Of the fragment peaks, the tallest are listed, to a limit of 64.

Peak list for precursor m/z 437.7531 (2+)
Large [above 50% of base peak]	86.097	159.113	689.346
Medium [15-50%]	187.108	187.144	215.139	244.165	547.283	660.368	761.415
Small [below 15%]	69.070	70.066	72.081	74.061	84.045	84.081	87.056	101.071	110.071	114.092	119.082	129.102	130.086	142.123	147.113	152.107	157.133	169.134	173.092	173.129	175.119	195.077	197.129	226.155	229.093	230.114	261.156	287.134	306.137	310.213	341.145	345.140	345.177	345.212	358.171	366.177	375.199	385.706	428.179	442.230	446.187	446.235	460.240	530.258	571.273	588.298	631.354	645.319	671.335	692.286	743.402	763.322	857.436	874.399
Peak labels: 147.113: y1, 261.156: y2, 375.199: y3, 446.235: y4, 547.283: y5, 660.368: y6, 761.415: y7, 215.139: b2, 129.102: y1-18, 130.086: y1-17, 358.171: y3-17, 530.258: y5-17, 743.402: y7-18, 197.129: b2-18, 310.213: b3-18, 187.144: a2, 173.092: int(TA), 229.093: int(NN), 287.134: int(TAN), 74.061: T immonium, 84.081: K-17 immonium, 86.097: L/I immonium, 87.056: N immonium
Sequence: ITITANNK (almost certain, 99%)
Elemental formula: C37H67N11O13
Matched intensity: 49%
From protein: Chaperone protein DnaK (dnaK, A0A060HMF2)
Taxon: Nitrososphaera viennensis
Observed mass: 873.492 Da

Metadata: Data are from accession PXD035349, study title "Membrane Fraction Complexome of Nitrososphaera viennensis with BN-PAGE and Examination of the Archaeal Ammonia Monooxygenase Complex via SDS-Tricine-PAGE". Taxonomy: Nitrososphaera viennensis EN76. Proteins were proteolysed with trypsin. Instrument | Q Exactive HF. Fragment m/z values are singly charged equivalents where a charge could be assigned, and as recorded otherwise.